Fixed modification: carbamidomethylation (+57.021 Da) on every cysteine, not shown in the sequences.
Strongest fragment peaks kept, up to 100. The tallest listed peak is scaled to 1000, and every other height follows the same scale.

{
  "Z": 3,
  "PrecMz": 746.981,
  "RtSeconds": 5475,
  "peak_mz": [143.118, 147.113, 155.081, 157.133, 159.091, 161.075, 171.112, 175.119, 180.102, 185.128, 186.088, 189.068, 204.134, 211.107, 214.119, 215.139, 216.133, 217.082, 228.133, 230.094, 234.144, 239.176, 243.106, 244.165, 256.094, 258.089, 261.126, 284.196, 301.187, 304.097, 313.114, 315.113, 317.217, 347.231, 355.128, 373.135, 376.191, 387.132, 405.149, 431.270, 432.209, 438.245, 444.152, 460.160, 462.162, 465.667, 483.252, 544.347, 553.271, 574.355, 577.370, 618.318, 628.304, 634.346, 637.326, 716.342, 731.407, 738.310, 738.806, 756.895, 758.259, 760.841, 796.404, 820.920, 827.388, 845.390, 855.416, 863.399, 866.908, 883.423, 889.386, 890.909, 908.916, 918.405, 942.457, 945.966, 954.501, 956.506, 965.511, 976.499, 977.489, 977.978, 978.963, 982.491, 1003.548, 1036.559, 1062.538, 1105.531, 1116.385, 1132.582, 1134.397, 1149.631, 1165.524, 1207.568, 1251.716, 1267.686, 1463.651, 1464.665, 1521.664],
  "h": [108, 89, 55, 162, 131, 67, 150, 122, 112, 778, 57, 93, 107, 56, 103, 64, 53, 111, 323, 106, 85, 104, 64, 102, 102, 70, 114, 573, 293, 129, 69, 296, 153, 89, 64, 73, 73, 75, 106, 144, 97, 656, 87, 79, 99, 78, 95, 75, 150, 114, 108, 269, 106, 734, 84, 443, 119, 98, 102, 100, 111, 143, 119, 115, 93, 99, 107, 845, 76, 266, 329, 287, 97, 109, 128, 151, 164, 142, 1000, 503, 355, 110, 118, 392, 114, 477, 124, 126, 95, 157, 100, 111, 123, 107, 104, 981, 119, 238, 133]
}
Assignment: MGDTGPCGPCTEIFYDHGPK (firm, 99%)
PTMs: only the fixed ones; Formula: C95H139N25O32S3; Calculated mass: 2237.9180 Da; Explained intensity: 29%; Protein: Alanine--tRNA ligase (alaS, P61698); Measured neutral mass: 2237.921 Da; Order not shown by the fragments: M1-G2, P6-C7, P9-T11
Fragment assignments: y(1) (147.113); a(2) (161.075); b(2) (189.068); y(2) (244.165); y(3) (301.187); b(3) (304.097); int GPC (315.113); b(4)-H2O (387.132); b(4) (405.149); y(7)++ (432.209); y(4) (438.245); b(5)-H2O (444.152); b(5) (462.162); y(5) (553.271); y(6) (716.342); b(8)-H2O (758.259); y(13)++ (760.841); y(7)-H2O (845.390); y(7) (863.399); y(15)++ (889.386); y(8) (976.499); y(9) (1105.531); b(11)-H2O (1116.385); b(11) (1134.397); y(12) (1463.651)
Probably co-isolated: IAVAGGQENM(ox)TLAPHLLENSR (3+), giving y(1) (175.119); b(2) (185.128); b(3) (284.196); y(3) (376.191); y(5) (618.318); y(6) (731.407); y(8) (965.511); y(10) (1149.631)

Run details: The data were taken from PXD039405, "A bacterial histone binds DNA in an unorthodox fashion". The sample: organism: Bdellovibrio bacteriovorus; material: cells; extract: whole cell extract; method: Q Exactive, HCD, 120 min gradient. The peptides come from proteins digested with trypsin. Fragmented by HCD.